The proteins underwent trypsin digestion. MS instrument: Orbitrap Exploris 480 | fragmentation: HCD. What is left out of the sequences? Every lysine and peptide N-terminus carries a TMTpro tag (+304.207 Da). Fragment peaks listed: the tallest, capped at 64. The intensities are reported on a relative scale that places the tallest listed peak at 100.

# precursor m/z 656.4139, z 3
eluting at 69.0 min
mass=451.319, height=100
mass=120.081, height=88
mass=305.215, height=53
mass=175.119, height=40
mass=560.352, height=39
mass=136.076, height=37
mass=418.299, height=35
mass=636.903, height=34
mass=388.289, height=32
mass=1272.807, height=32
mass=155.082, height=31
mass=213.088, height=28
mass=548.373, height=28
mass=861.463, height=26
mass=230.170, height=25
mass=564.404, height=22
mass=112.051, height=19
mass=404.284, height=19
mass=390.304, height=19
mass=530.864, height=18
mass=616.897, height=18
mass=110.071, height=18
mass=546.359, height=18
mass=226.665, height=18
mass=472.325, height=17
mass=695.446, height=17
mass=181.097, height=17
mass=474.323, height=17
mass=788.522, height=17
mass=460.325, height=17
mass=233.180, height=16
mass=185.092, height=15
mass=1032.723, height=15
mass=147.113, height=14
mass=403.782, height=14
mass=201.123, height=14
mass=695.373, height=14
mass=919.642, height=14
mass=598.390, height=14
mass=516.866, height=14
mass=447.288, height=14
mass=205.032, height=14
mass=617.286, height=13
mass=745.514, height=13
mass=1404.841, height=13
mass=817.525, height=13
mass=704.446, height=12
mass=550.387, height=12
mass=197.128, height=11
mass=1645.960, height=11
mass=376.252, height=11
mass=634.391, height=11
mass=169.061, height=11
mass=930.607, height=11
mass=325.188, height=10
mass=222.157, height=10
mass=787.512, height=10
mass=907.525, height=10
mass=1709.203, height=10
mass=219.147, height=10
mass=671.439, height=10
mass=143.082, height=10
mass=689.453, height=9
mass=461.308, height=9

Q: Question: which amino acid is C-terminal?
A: Residue: lysine (K).

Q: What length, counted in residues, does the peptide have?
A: 11 amino acid residues.

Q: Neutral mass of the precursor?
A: 1966.220 Da, obtained as 3 × (m/z − 1.00728).

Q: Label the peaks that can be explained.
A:
- 451.319: y1
- 564.404: y2
- 695.446: y3
- 907.525: y5
- 418.299: b1
- 474.323: b5++
- 530.864: b6++
- 1272.807: b8
- 636.903: b8++
- 704.446: b3-NH3
- 817.525: b4-NH3
- 930.607: b5-NH3
- 390.304: a1
- 120.081: imm. F
- 305.215: cleaved tag

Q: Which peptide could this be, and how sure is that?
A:
1) IRFLILPDMLK - 99%